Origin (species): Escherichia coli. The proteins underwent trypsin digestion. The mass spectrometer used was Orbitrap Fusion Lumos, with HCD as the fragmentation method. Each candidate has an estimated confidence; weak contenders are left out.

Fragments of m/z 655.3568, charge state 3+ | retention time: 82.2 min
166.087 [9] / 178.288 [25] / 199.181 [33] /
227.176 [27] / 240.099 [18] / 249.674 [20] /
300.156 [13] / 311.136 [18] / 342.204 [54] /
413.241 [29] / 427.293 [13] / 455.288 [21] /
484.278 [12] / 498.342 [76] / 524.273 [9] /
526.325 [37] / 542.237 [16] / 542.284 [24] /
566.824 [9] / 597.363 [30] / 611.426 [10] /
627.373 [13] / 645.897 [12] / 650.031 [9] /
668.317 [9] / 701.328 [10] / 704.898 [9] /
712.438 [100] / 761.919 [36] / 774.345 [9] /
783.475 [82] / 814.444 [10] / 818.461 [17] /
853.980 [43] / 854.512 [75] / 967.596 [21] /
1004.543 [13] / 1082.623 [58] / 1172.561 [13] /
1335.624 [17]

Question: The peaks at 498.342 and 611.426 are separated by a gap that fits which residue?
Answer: The residue matching the gap of 113.084 is leucine or isoleucine (L/I), residue mass 113.084.

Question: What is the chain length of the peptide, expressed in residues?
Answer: The peptide is 16 residues long.

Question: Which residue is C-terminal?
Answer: Arginine, i.e. R.

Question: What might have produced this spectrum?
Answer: EQAINYLKDDYLPLIR (near certain)

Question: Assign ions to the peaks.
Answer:
240.099,b2-H2O
249.674,y4++
311.136,b3-H2O
498.342,y4
566.824,y9++
611.426,y5
668.317,b11-H2O++
701.328,b6-H2O
704.898,y11++
761.919,y12++
818.461,y13++
853.980,y14++
1004.543,y8
1172.561,b10-H2O
1335.624,b11-H2O

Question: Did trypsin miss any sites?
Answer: n = 1; after K8.

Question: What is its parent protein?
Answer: Type I restriction enzyme EcoKI specificity subunit (hsdS, P05719), residues 30 to 45.

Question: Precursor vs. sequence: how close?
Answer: The calculated m/z equals 655.3544; accordingly, the error equals +3.6 ppm.

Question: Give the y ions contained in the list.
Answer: y4, y5, y8, y9, y11, y12, y13 and y14.